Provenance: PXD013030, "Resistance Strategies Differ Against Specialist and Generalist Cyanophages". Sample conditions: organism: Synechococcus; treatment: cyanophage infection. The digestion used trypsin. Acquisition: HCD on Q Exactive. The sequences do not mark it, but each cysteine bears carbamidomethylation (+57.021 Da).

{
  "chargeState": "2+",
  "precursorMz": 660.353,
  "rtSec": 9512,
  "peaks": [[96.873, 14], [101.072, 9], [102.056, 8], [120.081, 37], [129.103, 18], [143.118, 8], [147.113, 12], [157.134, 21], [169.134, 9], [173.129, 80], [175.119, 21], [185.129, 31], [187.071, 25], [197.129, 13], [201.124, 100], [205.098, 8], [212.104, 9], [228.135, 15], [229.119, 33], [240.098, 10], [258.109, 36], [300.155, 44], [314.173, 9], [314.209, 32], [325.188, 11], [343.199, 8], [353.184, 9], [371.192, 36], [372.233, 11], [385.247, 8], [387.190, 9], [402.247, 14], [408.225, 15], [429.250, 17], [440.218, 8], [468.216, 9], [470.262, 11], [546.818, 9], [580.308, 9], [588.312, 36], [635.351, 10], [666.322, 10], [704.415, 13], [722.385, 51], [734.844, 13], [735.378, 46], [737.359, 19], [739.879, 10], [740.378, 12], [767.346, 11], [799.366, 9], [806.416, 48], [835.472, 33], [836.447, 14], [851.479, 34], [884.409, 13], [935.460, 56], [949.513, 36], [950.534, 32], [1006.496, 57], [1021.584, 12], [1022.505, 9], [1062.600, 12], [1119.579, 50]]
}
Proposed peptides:
  TVLAEAFGEAGVR - 99%
Molecular formula: C58H94N16O19
Calculated mass: 1318.6881 Da
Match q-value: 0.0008
Neutral mass: 1318.691 Da
Matched peaks:
m/z 175.119: y1+
m/z 402.247: y4+
m/z 588.312: y6+
m/z 735.378: y7+
m/z 806.416: y8+
m/z 935.460: y9+
m/z 1006.496: y10+
m/z 1119.579: y11+
m/z 201.124: b2+
m/z 314.209: b3+
m/z 385.247: b4+
m/z 173.129: a2+
m/z 157.134: internal LA-CO
m/z 185.129: internal LA
m/z 205.098: internal FG
m/z 228.135: internal AGV
m/z 314.173: internal LAE
m/z 102.056: imm E
m/z 120.081: imm F
Probable second peptide in the scan: EGALNLSNINFK, 2+, precursor 660.35. Ions: y1+ 147.113, b2+ 187.071, b3+ 258.109, b4+ 371.192, y3+ 408.225, y5+ 635.351, y6+ 722.385, y7+ 835.472, y8+ 949.513, y9+ 1062.600